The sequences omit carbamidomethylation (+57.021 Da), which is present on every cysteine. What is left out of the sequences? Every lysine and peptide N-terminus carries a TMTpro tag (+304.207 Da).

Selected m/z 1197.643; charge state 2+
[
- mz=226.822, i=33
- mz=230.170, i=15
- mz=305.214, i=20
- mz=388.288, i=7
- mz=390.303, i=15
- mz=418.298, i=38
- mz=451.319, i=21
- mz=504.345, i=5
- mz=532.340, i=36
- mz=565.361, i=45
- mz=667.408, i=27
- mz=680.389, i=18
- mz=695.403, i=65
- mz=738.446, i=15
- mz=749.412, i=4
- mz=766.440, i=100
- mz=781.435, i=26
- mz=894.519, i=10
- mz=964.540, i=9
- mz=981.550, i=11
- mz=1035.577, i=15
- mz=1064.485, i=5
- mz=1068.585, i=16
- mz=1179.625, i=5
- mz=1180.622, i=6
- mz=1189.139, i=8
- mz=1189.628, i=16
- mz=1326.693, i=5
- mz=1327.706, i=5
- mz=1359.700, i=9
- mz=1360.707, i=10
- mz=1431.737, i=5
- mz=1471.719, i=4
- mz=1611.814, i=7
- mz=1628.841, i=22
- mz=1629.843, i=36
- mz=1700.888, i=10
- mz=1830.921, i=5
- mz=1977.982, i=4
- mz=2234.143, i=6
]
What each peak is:
766.440: b4
695.403: b3
565.361: y2
418.298: b1
1629.843: y12 iso1
532.340: b2
667.408: a3
781.435: y4
1628.841: y12
451.319: y1
305.214: intact tag
680.389: y3
1068.585: y7
390.303: a1
1035.577: b7
738.446: a4
981.550: y6
1360.707: y9 iso1
894.519: y5
1359.700: y9
964.540: b6
1611.814: y12-NH3
1180.622: b8-H2O
1327.706: b9 iso1
504.345: a2
1179.625: y8-NH3
1326.693: b9
749.412: b4-NH3
Candidate: LNYAPTAYQSSLTDNK
Probability: 99%
Mods: only the fixed ones; Elemental formula: C94[13C]14H170N22[15N]4O34; Monoisotopic mass: 2393.2724 Da; Backbone bonds with an ion: 13 of 15; Protein: Porin (Bd0425, Q6MQN6); Taxon: Bdellovibrio bacteriovorus; Observed mass: 2393.271 Da

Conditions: The sample was sourced from Bdellovibrio bacteriovorus HD100. Experimental condition: strain: HD100 and K-12 MG1655; material: cell pellet; genotype: wild type; medium: Ca/HEPES buffer. The protein sample was treated with trypsin for digestion. Analysis was carried out on Orbitrap Fusion Lumos.